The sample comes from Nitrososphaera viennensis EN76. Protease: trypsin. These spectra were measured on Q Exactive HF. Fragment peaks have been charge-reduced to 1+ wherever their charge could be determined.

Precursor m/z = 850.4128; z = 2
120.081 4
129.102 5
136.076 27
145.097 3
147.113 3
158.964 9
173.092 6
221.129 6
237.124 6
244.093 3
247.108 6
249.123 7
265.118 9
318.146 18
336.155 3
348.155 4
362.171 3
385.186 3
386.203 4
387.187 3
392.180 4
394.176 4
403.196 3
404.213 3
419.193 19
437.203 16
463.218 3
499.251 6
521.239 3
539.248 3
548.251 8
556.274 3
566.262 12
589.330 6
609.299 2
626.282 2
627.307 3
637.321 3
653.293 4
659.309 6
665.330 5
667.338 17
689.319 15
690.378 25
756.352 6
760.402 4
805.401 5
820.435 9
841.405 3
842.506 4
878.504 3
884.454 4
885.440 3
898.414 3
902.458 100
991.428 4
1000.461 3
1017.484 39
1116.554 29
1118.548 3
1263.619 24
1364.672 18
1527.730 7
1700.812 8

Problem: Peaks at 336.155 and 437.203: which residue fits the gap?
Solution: The match is threonine (T): gap 101.048, residue mass 101.048.

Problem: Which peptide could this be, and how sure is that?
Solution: ATYTFVDPDTGKQEK - confident

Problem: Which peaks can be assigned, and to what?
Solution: y1+ +K 147.113 | y3+ +QE 404.213 | y5+ +GK 589.330 | y6+ +T 690.378 | y7+ +D 805.401 | y8+ +P 902.458 | y9+ +D 1017.484 | y10+ +V 1116.554 | y11+ +F 1263.619 | y12+ +T 1364.672 | y13+ +Y 1527.730 | b2+ +AT 173.092 | b3+ +Y 336.155 | b4+ +T 437.203 | y1-H2O+ 129.102 | y3-H2O+ 386.203 | y3-NH3+ 387.187 | y8-H2O+ 884.454 | y9-NH3+ 1000.461 | b3-H2O+ 318.146 | b4-H2O+ 419.193 | b5-H2O+ 566.262 | b6-H2O+ 665.330 | a2+ 145.097 | parent-H2O++ 841.405 | internal TF-CO 221.129 | internal TY-CO 237.124 | internal TY-H2O 247.108 | internal TF 249.123 | internal TY 265.118 | internal FVD 362.171 | internal TFVD 463.218 | internal PDTGK 499.251 | internal PDTGKQ 627.307 | imm(F) 120.081 | imm(Y) 136.076

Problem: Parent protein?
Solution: ABC efflux transporter, FtsX-domain permease protein (NVIE_028560, A0A060HPR4), residues 181 to 195.